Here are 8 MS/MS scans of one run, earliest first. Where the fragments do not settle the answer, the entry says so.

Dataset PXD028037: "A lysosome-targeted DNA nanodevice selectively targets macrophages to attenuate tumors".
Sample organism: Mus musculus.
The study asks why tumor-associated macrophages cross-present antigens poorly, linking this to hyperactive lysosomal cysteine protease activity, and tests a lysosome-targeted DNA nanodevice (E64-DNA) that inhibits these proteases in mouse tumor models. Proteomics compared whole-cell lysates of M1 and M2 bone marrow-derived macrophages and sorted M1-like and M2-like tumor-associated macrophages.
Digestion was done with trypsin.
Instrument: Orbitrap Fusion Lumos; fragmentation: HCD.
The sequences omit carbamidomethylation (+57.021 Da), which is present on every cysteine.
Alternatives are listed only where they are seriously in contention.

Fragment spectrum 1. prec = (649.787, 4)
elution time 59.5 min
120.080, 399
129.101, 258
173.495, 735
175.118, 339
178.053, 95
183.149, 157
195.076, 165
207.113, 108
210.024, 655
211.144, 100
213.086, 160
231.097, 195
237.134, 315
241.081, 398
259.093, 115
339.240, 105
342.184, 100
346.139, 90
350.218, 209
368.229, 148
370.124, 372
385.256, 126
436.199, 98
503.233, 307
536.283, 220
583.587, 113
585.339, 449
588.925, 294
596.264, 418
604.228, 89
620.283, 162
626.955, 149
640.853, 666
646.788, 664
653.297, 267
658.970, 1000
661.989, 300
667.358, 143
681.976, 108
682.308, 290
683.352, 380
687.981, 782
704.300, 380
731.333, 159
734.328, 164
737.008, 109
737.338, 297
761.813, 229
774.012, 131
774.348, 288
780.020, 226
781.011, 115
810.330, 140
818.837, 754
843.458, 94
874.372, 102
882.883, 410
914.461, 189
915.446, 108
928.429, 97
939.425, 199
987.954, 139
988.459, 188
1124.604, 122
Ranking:
#1 EEEFSPLKNDDTADRDNPSTCR [firm, 99%]
Chemical formula: C104H162N32O44S
Backbone bonds with an ion: 16 of 21
Order not shown by the fragments: A13-D14, R15-D16, P18-S19, T20-C21
Interpreted peaks: y1+ (175.12), y3+ (436.20), y5+ (620.28), y6+ (734.33), y8++ (503.23), y10++ (596.26), y11++ (646.79), y12++ (704.30), y13++ (761.81), y14++ (818.84), y15++ (882.88), y15+++ (588.93), y16++ (939.43), y17++ (987.95), y17+++ (658.97), y18+++ (687.98), y19+++ (737.01), y20+++ (780.02), b2+ (259.09), y14-NH3++ (810.33), y15-NH3++ (874.37), b2-H2O+ (241.08), b3-H2O+ (370.12), b5-H2O+ (604.23), a2+ (231.10), int. PL-CO (183.15), int. PL (211.14), int. PLK (339.24), immonium F (120.08), y17++ M+1 (988.46)

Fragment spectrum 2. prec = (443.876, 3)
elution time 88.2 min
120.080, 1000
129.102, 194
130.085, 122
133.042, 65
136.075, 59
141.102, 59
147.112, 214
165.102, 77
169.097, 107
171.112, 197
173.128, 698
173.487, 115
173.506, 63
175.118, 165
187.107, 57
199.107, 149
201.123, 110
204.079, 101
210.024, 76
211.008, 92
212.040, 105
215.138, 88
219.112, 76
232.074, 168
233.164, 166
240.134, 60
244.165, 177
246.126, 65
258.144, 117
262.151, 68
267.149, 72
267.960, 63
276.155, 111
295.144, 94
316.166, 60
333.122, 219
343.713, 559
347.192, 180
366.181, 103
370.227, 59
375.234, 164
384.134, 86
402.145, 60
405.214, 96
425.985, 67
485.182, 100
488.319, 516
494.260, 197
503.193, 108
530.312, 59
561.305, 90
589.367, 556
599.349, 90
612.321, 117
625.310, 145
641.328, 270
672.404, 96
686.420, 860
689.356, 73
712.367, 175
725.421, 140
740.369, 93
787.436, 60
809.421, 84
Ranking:
#1 CATSTPAFFAEK [firm, 99%]
Chemical formula: C59H88N14O19S
Backbone bonds with an ion: 9 of 11
Order not shown by the fragments: C1-A2, S4-T5
Interpreted peaks: y1+ (147.11), y2+ (276.16), y3+ (347.19), y4+ (494.26), y5+ (641.33), y6+ (712.37), y7+ (809.42), y7++ (405.21), b2+ (232.07), b3+ (333.12), y1-H2O+ (129.10), y1-NH3+ (130.09), y2-H2O+ (258.14), b4-H2O+ (402.15), b5-H2O+ (503.19), a1+ (133.04), a2+ (204.08), int. PAF (316.17), int. AFF (366.18), immonium F (120.08)
Further peaks fit a co-eluting peptide: SIPTLISR [z=2] - y1+ (175.12), b2+ (201.12), y2+ (262.15), y3+ (375.23), y4+ (488.32), y5+ (589.37), y6+ (686.42)

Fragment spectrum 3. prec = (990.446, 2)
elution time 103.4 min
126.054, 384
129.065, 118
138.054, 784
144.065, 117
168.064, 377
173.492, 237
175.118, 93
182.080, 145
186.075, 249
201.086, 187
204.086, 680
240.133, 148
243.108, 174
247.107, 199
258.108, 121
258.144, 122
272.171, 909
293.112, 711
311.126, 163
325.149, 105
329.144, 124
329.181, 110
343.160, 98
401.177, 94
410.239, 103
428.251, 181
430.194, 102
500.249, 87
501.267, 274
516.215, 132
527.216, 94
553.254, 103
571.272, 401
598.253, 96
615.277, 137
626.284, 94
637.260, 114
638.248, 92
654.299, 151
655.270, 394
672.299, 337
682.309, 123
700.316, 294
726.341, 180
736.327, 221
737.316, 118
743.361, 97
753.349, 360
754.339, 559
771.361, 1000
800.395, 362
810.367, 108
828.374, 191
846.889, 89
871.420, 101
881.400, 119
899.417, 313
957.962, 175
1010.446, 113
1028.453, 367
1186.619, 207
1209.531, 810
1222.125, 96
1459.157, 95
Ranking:
#1 GVDSANQVPSASLDEAGAEY [good, 90%]
Chemical formula: C82H126N22O35
Backbone bonds with an ion: 5 of 19
Order not shown by the fragments: G1-A5, N6-Q7, P9-A18
Interpreted peaks: y1+ (182.08), y2+ (311.13), y12+ (1209.53), b5+ (430.19), b7+ (672.30), b8+ (771.36), y2-H2O+ (293.11), b6-NH3+ (527.22), b7-NH3+ (655.27), b8-H2O+ (753.35), b8-NH3+ (754.34), int. EAG (258.11), int. EAGA (329.14), int. PSAS (343.16), int. SANQ (401.18), int. PSASLD (571.27)

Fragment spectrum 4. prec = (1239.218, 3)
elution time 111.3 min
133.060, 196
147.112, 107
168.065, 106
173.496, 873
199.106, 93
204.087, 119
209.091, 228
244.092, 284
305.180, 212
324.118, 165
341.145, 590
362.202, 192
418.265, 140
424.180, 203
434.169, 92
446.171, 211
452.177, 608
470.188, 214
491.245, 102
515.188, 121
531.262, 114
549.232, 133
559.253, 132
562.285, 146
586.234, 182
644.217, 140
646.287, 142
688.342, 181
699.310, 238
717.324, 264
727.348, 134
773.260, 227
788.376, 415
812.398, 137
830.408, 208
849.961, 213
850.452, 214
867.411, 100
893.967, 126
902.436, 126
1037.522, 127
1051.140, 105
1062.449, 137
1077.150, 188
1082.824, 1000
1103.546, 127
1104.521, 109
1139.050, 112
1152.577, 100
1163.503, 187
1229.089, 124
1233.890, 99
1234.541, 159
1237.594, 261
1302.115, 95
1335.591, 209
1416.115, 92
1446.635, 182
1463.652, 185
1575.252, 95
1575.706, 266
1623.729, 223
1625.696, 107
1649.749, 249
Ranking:
#1 EPDQPPCCEEPTAMCQSPILHSSSSASSNILSAK [good, 90%]
Chemical formula: C151H243N43O58S4
Backbone bonds with an ion: 10 of 33
Order not shown by the fragments: E1-Q4, P5-C7, C8-E9, P11-M14, C15-S17, P18-L20, H21-I30, S32-A33
Interpreted peaks: y1+ (147.11), y3+ (305.18), y4+ (418.27), y14++ (688.34), y17++ (849.96), y20++ (1037.52), y24++ (1237.59), y25++ (1302.12), y27++ (1446.64), y30++ (1623.73), b4+ (470.19), y24-NH3++ (1229.09), b2-H2O+ (209.09), b3-H2O+ (324.12), b4-H2O+ (452.18), b5-H2O+ (549.23), b6-H2O+ (646.29), a2+ (199.11), int. PDQ (341.15), int. PPCCE (644.22), int. PPCCEE (773.26)

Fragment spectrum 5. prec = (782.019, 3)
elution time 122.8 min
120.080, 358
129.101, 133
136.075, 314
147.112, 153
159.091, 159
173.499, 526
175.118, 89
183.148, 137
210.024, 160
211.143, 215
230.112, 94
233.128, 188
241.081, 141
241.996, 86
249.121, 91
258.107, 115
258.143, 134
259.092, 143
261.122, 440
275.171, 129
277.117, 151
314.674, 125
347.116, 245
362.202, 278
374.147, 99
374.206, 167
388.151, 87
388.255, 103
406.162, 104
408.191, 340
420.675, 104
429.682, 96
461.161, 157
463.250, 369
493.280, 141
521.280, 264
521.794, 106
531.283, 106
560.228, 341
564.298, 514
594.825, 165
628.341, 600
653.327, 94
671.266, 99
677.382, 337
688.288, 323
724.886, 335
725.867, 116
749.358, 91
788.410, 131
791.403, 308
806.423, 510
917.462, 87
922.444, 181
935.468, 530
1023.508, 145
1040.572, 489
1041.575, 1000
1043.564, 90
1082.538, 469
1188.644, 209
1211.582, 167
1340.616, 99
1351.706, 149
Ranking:
#1 WCNVQSTQEEFEELTTSQK [firm, 99%]
Chemical formula: C99H150N26O38S
Backbone bonds with an ion: 15 of 18
Order not shown by the fragments: W1-C2, S6-Q8
Interpreted peaks: y1+ (147.11), y2+ (275.17), y3+ (362.20), y4+ (463.25), y5+ (564.30), y6+ (677.38), y7+ (806.42), y8+ (935.47), y9+ (1082.54), y10+ (1211.58), y11+ (1340.62), b2+ (347.12), b3+ (461.16), b4+ (560.23), b5+ (688.29), y1-H2O+ (129.10), y2-NH3+ (258.14), y7-H2O+ (788.41), y8-H2O+ (917.46), b5-NH3+ (671.27), int. CNV (374.15), int. EEF-H2O (388.15), int. EEF (406.16), immonium F (120.08), immonium W (159.09)

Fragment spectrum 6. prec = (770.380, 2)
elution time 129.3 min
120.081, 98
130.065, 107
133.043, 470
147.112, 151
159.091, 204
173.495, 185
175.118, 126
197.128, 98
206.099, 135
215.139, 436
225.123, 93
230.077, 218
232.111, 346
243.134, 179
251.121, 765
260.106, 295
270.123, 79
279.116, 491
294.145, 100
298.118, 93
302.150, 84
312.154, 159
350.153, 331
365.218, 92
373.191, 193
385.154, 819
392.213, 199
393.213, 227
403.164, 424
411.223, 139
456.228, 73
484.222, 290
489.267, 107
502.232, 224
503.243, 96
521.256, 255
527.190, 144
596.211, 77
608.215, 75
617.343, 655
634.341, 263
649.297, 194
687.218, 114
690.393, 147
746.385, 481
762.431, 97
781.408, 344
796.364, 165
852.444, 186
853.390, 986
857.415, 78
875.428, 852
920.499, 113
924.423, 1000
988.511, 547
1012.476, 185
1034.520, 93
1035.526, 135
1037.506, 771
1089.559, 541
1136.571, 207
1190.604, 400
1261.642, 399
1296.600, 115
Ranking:
#1 MFATTLEEPTMLR [firm, 99%]
Chemical formula: C67H110N16O21S2
Backbone bonds with an ion: 8 of 12
Order not shown by the fragments: M1-F2, P9-L12
Interpreted peaks: y1+ (175.12), y5+ (617.34), y6+ (746.39), y7+ (875.43), y8+ (988.51), y9+ (1089.56), y10+ (1190.60), y11+ (1261.64), b2+ (279.12), b3+ (350.15), y7-H2O+ (857.42), a2+ (251.12), immonium F (120.08)
Further peaks fit a co-eluting peptide: EICVLAGFCNEVK [z=2] - y1+ (147.11), b2+ (243.13), b3+ (403.16), y4+ (489.27), b4+ (502.23), y5+ (649.30), y6+ (796.36), y7+ (853.39), y8+ (924.42), y9+ (1037.51), y10+ (1136.57), y11+ (1296.60)

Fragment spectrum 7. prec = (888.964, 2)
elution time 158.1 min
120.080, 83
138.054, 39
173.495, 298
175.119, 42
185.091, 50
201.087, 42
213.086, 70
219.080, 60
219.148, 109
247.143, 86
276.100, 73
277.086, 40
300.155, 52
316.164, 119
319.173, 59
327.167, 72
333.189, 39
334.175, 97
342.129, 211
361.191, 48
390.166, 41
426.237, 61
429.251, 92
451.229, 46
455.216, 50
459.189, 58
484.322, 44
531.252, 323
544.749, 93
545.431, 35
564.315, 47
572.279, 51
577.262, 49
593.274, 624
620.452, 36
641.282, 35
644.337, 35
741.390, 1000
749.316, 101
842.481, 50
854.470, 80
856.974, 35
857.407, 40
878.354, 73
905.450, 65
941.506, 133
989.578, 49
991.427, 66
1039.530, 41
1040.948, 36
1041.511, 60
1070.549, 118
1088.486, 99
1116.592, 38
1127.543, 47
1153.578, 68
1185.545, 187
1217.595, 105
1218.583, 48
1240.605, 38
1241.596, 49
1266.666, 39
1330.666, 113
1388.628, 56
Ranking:
#1 FVSILM(+15.99)ESIPLPDRGS [firm, 99%]
Chemical formula: C79H129N19O25S
Backbone bonds with an ion: 11 of 15
Order not shown by the fragments: F1-V2, P12-D13, R14-S16
Interpreted peaks: y3+ (319.17), y5+ (531.25), y6+ (644.34), y7+ (741.39), y8+ (854.47), y9+ (941.51), y10+ (1070.55), y11+ (1217.60), y12+ (1330.67), b2+ (247.14), b3+ (334.18), y11-CH4SO+ (1153.58), y12-CH4SO+ (1266.67), b3-H2O+ (316.16), b4-H2O+ (429.25), b8-H2O+ (905.45), a2+ (219.15), int. PD-CO (185.09), int. PD (213.09), int. M(+15.99)E (277.09), immonium F (120.08)

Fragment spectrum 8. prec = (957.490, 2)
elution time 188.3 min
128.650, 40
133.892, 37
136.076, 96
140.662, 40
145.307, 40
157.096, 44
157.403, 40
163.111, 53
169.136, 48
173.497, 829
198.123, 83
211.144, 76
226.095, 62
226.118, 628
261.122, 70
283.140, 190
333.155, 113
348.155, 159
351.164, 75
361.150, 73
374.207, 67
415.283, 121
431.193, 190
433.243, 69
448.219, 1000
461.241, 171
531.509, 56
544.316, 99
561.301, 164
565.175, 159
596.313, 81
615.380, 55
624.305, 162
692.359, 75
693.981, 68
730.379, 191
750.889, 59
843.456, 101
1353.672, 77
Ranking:
#1 FASAAKEGATKFGSQASQK [tentative, 60%]
#2 anything else [tentative, 40%]
Interpreted peaks: y4+ (433.24), y5+ (561.30), b5+ (448.22), b14+ (1353.67), b12-H2O++ (596.31)